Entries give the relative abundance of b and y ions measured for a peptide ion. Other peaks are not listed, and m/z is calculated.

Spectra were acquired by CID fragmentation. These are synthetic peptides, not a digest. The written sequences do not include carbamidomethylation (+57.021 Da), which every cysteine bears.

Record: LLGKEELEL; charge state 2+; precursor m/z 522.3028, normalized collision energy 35
227.175	20	b2
261.145	4	y2
284.197	1	b3
374.229	3	y3
392.234	4	b7²⁺
409.219	3	y7²⁺
412.292	3	b4
456.755	45	b8²⁺
465.761	8	y8²⁺
503.271	5	y4
541.334	3	b5
632.314	3	y5
670.377	8	b6
783.461	28	b7
817.430	100	y7
912.504	41	b8
930.514	6	y8

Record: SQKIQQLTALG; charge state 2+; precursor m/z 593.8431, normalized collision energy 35
189.123	5	y2
216.098	3	b2
260.160	3	y3
344.193	7	b3
361.208	6	y4
413.743	1	b7²⁺
457.277	7	b4
464.267	4	b8²⁺
474.292	7	y5
486.298	3	y9²⁺
499.785	42	b9²⁺
550.327	7	y10²⁺
556.327	100	b10²⁺
585.336	13	b5
602.351	6	y6
713.394	13	b6
730.409	6	y7
826.478	19	b7
843.493	4	y8
927.526	13	b8
971.588	5	y9
998.563	22	b9

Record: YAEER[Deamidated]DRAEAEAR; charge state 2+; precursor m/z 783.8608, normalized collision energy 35
235.108	2	b2
246.156	100	y2
364.150	4	b3
375.199	4	y3
401.712	53	y7²⁺
446.236	64	y4
459.225	22	y8²⁺
493.193	10	b4
496.725	2	b8²⁺
537.768	32	y9²⁺
575.278	8	y5
602.289	60	y10²⁺
646.315	28	y6
666.811	7	y11²⁺
696.805	1	b12²⁺
702.329	1	y12²⁺
765.305	28	b6
802.417	98	y7
917.444	40	y8
921.406	6	b7
992.443	2	b8
1121.486	43	b9
1192.523	6	b10
1321.566	97	b11
1392.603	10	b12

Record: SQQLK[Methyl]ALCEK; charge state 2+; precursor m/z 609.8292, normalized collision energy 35
216.098	27	b2
276.155	16	y2
300.179	12	b5²⁺
310.657	7	y5²⁺
335.698	46	b6²⁺
344.156	36	b3
381.713	9	y6²⁺
392.240	8	b7²⁺
436.186	54	y3
438.255	1	y7²⁺
457.241	22	b4
472.255	46	b8²⁺
502.284	63	y8²⁺
536.776	33	b9²⁺
549.270	35	y4
566.313	47	y9²⁺
599.351	14	b5
620.307	55	y5
670.388	40	b6
762.418	72	y6
783.472	78	b7
875.502	73	y7
943.503	40	b8
1003.560	67	y8
1072.546	100	b9

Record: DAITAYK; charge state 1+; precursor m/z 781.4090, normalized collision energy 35
300.155	13	b3
310.176	56	y2
381.213	36	y3
401.203	14	b4
472.240	34	b5
482.261	78	y4
595.345	25	y5
635.304	42	b6
666.382	100	y6

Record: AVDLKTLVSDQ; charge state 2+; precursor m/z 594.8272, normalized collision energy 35
262.103	8	y2
286.140	7	b3
349.135	40	y3
371.229	3	b7²⁺
399.224	8	b4
448.204	26	y4
464.279	1	b9²⁺
509.774	4	y9²⁺
521.793	2	b10²⁺
527.319	8	b5
559.309	2	y10²⁺
561.288	7	y5
628.366	6	b6
662.336	16	y6
741.451	31	b7
790.430	11	y7
840.519	100	b8
903.515	7	y8
927.551	12	b9
1018.542	21	y9
1042.578	15	b10

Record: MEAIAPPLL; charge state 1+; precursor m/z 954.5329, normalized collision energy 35
342.239	4	y3
439.292	100	y4
510.329	12	y5
613.301	2	b6
710.354	2	b7
823.492	23	y8

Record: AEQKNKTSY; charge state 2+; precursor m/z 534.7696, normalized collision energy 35
182.081	17	y1
201.087	25	b2
269.113	32	y2
329.146	15	b3
350.193	2	b6²⁺
370.161	17	y3
370.701	5	y6²⁺
400.717	22	b7²⁺
434.730	100	y7²⁺
444.233	48	b8²⁺
457.241	9	b4
498.256	11	y4
499.251	22	y8²⁺
571.283	12	b5
612.299	38	y5
699.378	35	b6
740.394	40	y6
800.426	23	b7
868.452	20	y7
887.458	3	b8

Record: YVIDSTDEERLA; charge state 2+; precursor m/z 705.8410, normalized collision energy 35
203.139	1	y2
359.240	15	y3
376.223	15	b3
460.720	2	y8²⁺
488.283	20	y4
491.250	19	b4
518.233	2	y9²⁺
578.282	6	b5
604.775	56	b10²⁺
617.325	31	y5
624.309	2	y11²⁺
661.317	100	b11²⁺
679.330	9	b6
732.352	31	y6
794.357	8	b7
833.400	34	y7
920.432	44	y8
923.399	8	b8
1035.459	80	y9
1052.442	9	b9
1208.543	25	b10

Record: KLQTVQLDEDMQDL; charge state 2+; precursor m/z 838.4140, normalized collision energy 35
370.245	9	b3
375.187	9	y3
463.769	2	b8²⁺
471.293	6	b4
506.228	5	y4
570.361	58	b5
585.804	5	b10²⁺
621.255	6	y5
651.324	2	b11²⁺
698.420	32	b6
715.353	30	b12²⁺
750.297	12	y6
772.867	100	b13²⁺
811.504	43	b7
865.324	12	y7
926.531	12	b8
978.408	19	y8
1055.573	23	b9
1106.467	53	y9
1170.600	18	b10
1205.535	5	y10
1301.641	24	b11
1306.583	8	y11
1429.699	7	b12
1434.642	2	y12
1547.726	1	y13

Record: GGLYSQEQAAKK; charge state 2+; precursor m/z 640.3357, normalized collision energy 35
228.134	17	b3
275.208	12	y2
337.695	3	y6²⁺
346.245	15	y3
391.198	9	b4
417.282	13	y4
445.241	15	y8²⁺
478.230	6	b5
526.772	84	y9²⁺
545.341	30	y5
567.283	17	b11²⁺
583.314	100	y10²⁺
606.288	9	b6
611.825	60	y11²⁺
674.383	27	y6
735.331	9	b7
802.442	28	y7
863.389	6	b8
889.474	85	y8
934.427	10	b9
1005.464	15	b10
1052.537	20	y9
1133.559	12	b11
1165.621	2	y10

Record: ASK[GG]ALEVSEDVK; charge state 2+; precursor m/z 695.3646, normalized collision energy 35
246.181	20	y2
361.208	9	y3
401.214	29	b3
403.201	1	y7²⁺
472.251	26	b4
490.251	13	y4
577.283	82	y5
585.336	35	b5
616.330	92	y10²⁺
622.312	1	b11²⁺
659.846	17	y11²⁺
676.351	57	y6
714.378	19	b6
805.394	86	y7
813.446	43	b7
900.479	11	b8
918.478	90	y8
989.515	100	y9
1029.521	6	b9
1144.548	27	b10
1231.653	2	y10
1243.616	17	b11